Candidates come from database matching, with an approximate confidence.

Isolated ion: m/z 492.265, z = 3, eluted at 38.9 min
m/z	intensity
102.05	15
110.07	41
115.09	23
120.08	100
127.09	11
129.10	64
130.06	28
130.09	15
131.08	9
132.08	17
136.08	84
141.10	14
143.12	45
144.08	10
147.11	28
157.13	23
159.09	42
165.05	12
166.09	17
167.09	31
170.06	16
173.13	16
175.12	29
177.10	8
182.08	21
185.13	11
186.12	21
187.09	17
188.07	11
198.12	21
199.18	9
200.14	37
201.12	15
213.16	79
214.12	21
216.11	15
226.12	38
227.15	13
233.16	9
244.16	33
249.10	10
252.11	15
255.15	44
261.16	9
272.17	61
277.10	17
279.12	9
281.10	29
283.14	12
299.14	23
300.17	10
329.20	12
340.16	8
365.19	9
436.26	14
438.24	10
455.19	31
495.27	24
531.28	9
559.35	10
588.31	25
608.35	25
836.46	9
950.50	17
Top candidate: WLPQNDLLGH(cam)PK (confidence 80%); else WIPQNDLLGH(cam)PK (confidence 10%)
These differ only by I and L, which have the same mass.
Matched peaks (best match):
110.07 → immonium H
129.10 → y1-H2O+
130.09 → y1-NH3+
147.11 → y1+
159.09 → immonium W
244.16 → y2+
272.17 → a2+
300.17 → b2+
340.16 → internal PQN
365.19 → internal LGH(cam)
438.24 → y3+
455.19 → internal PQND
495.27 → y4+
531.28 → y9-NH3++
588.31 → y10++
608.35 → y5+
836.46 → y7+
950.50 → y8+

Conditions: Conditions of this sample: material: liver. Proteins were subjected to digestion with trypsin. Dissociation method: HCD.